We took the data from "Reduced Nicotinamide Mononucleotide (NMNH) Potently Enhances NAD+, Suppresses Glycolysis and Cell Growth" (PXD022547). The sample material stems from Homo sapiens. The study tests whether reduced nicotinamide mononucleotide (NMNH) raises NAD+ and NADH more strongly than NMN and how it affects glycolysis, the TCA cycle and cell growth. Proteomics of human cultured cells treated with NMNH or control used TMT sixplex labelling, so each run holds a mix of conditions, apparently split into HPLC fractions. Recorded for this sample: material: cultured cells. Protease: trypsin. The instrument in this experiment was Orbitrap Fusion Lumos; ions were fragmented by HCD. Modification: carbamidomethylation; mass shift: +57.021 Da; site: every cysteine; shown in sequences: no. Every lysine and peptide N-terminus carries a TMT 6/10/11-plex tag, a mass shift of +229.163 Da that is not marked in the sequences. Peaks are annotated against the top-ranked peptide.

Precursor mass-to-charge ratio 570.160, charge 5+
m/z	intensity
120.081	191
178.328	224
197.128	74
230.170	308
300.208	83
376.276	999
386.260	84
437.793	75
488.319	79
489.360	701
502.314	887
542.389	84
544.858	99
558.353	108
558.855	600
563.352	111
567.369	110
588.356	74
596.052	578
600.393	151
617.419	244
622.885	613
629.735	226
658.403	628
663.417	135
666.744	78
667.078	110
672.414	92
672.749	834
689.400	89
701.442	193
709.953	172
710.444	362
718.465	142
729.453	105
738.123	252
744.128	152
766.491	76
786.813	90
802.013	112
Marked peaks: y1 (376.276); y2 (489.360); y3 (617.419); y4 (718.465); y8++ (709.953); y9++ (766.491); y10++ (802.013); b4++ (437.793); b5++ (502.314); b6++ (558.855); b7++ (622.885); b8++ (658.403); b10+++ (596.052); b11+++ (629.735); b12+++ (672.749); b13+++ (710.444); b14+++ (744.128); b15+++ (786.813); y3-NH3 (600.393); y4-NH3 (701.442); internal AIK (542.389); internal KTE (588.356); intact tag (230.170)
Putative IDs:
1. LKSSELQAIKTELTQIK (prob. 99%)
Chemical formula: C117[13C]16H232N26[15N]4O36; Cleavages seen: 13 of 16; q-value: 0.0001; Source protein: RNA-binding protein Raly (RALY, Q9UKM9); Residues: 182-198; Taxon: Homo sapiens; Measured neutral mass: 2845.764 Da; Order taken from the database: L1-S4